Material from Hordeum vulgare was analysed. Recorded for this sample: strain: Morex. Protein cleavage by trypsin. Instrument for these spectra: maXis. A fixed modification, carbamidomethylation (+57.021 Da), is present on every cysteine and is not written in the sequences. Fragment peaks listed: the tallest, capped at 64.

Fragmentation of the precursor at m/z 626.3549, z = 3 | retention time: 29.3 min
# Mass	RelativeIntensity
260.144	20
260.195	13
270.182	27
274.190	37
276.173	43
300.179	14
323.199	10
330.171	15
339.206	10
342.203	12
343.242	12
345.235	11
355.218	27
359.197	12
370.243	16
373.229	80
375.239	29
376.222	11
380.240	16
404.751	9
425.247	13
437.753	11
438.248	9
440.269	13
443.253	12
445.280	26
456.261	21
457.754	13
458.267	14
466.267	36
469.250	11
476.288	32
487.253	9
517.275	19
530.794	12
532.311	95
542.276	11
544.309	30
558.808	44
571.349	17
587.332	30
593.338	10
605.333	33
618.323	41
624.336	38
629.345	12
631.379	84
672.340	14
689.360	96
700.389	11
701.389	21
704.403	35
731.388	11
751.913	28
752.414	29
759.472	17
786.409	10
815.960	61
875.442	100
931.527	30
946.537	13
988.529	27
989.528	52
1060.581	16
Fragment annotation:
* 260.195 = y2 +LK
* 445.280 = y4 +GQ
* 532.311 = y5 +S
* 631.379 = y6 +V
* 759.472 = y7 +K
* 380.240 = y7²⁺
* 437.753 = y8²⁺ +D
* 931.527 = y9 +G
* 466.267 = y9²⁺
* 1060.581 = y10 +E
* 530.794 = y10²⁺
* 587.332 = y11²⁺ +L
* 701.389 = y13²⁺ +EV
* 751.913 = y14²⁺ +T
* 815.960 = y15²⁺ +K
* 544.309 = y15³⁺
* 375.239 = b3 +VFK
* 476.288 = b4 +T
* 605.333 = b5 +E
* 704.403 = b6 +V
* 946.537 = b8 +LE
* 457.754 = y9-NH3²⁺
* 342.203 = internal EVL
* 359.197 = internal KTE
* 443.253 = internal TEVL
* 458.267 = internal KTEV
* 752.414 = y14²⁺ iso1
Best match: VFKTEVLEGDKVSGQLK
Est. probability: 99%
Modifications: none
Formula: C84H141N21O27
Precursor mass error: +6.5 ppm
Share of listed intensity explained: 45%
Neutral mass: 1876.043 Da
Order not fixed by the main ion series: V1-F2, G14-Q15, L16-K17